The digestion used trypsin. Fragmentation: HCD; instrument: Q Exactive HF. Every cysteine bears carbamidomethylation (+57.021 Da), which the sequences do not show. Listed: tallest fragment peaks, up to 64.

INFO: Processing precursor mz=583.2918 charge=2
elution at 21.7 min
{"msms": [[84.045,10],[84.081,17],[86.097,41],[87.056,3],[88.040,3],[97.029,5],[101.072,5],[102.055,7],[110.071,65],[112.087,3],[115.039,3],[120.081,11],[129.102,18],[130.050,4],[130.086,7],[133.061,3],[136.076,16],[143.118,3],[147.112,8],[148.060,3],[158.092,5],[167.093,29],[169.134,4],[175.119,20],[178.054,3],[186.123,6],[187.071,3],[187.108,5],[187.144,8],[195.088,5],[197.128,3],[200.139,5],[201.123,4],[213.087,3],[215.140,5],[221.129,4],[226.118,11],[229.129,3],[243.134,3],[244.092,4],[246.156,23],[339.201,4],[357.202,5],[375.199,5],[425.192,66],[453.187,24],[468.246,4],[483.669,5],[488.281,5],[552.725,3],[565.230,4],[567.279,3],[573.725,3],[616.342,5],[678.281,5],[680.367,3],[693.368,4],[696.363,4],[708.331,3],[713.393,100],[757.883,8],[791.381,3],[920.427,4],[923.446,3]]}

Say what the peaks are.
175.119: y(1)
246.156: y(2)
375.199: y(3)
488.281: y(4)
616.342: y(5)
713.393: y(6)
357.202: y(6)^2
453.187: b(4)
791.381: b(7)
920.427: b(8)
158.092: y(1)-17
229.129: y(2)-17
696.363: y(6)-17
84.045: a(1)
425.192: a(4)
167.093: internal GH-28
195.088: internal GH
215.140: internal IE-28
226.118: internal PQ
243.134: internal IE
339.201: internal PQI
468.246: internal PQIE
86.097: imm(L/I)
101.072: imm(Q)
102.055: imm(E)
110.071: imm(H)
112.087: imm(R-17)
120.081: imm(F)

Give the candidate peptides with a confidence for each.
[Gln->pyro-Glu]-QFGHPQIEAR (0.99)